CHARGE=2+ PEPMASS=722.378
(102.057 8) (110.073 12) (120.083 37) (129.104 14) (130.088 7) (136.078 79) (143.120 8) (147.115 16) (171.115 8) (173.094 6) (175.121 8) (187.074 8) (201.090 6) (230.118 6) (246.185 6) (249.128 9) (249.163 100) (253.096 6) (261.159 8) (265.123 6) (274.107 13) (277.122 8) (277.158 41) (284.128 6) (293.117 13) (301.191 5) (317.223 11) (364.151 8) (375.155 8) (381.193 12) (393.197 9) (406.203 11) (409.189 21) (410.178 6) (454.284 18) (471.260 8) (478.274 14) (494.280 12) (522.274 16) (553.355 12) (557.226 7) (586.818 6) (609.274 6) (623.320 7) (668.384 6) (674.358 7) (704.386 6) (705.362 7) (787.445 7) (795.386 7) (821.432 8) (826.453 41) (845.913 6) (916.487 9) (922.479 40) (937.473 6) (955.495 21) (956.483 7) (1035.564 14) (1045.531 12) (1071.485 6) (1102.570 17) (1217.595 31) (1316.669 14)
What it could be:
* GVDHITVITDSMR, probability 99%
Chemical formula: C60H102N18O21S
Calculated mass: 1442.7188 Da
Intensity explained: 21%
Backbone bonds with an ion: 7 of 12
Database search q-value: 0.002
Species: Brochothrix thermosphacta
Measured neutral mass: 1442.741 Da
Residues whose order the peaks leave open: G1-D3, V7-I8, T9-D10, S11-M12
Annotation:
m/z 175.121: y1
m/z 393.197: y3
m/z 609.274: y5
m/z 821.432: y7
m/z 922.479: y8
m/z 1035.564: y9
m/z 586.818: y10++
m/z 409.189: b4
m/z 522.274: b5
m/z 623.320: b6
m/z 704.386: b7-H2O
m/z 129.104: a2
m/z 381.193: a4
m/z 494.280: a5
m/z 110.073: imm(H)
Likely interfering peptide: LYEATSGEVDFEGTDVHAVK (3+), giving y1 147.115, y2 246.185, b2 277.158, y3 317.223, b3 406.203, y4 454.284, y5 553.355, y6 668.384, y8 826.453, y9 955.495, y10 1102.570, y11 1217.595, y12 1316.669

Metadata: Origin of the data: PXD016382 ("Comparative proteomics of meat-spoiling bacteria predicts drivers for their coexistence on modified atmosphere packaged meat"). Experimental condition: material: bacterial cells; medium: meat simulation medium; time: exponential growth phase. Peptides were generated by digestion with trypsin. The instrument was Q Exactive HF-X, and the fragmentation method was HCD.